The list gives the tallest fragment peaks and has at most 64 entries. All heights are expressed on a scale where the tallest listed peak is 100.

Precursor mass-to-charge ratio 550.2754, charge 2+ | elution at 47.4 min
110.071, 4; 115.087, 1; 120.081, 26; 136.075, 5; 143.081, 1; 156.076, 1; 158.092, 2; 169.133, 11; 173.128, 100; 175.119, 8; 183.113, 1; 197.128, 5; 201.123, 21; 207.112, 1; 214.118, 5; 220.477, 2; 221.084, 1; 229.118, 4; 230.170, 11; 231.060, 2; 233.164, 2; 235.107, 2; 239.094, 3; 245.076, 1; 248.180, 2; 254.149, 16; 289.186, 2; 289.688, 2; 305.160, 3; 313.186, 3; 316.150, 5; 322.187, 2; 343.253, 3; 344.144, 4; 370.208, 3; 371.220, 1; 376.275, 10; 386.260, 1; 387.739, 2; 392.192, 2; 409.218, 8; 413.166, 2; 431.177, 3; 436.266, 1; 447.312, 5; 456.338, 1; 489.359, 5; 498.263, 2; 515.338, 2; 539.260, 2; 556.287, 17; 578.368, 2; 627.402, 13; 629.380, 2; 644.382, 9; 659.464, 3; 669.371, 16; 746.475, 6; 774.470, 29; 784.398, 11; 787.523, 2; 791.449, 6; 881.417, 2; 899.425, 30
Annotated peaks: y_1 +R 175.119 | y_2 +F 322.187 | y_3 +S 409.218 | y_4 +F 556.287 | y_5 +L 669.371 | y_6 +D 784.398 | y_7 +D 899.425 | b_2 +SL 201.123 | b_3 +D 316.150 | b_4 +D 431.177 | y_1-NH3 158.092 | y_2-NH3 305.160 | y_3-NH3 392.192 | y_4-NH3 539.260 | y_7-H2O 881.417 | b_2-H2O 183.113 | b_4-H2O 413.166 | a_2 173.128 | internal FS-CO 207.112 | internal LD 229.118 | internal DD 231.060 | internal FS 235.107 | internal LDD 344.144 | imm. F 120.081
Suggested sequence: SLDDLFSFR
Confidence: 99%
Modified residues: none | Explained intensity: 60% | Bonds covered: 7 of 8 | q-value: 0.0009 | Protein match: DNA-directed RNA polymerase subunit beta' (rpoC, A0A6P1ZI03) | Residues: 2-10 | Protein's organism: Oceanidesulfovibrio marinus | Measured neutral mass: 1098.536 Da

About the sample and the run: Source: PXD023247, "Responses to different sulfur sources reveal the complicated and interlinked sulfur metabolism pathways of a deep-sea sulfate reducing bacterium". Species of origin: Oceanidesulfovibrio marinus. Sample details: run type: fraction series; strain: CS1; material: cells. Cleaved with trypsin. These are HCD spectra acquired on Q Exactive Plus.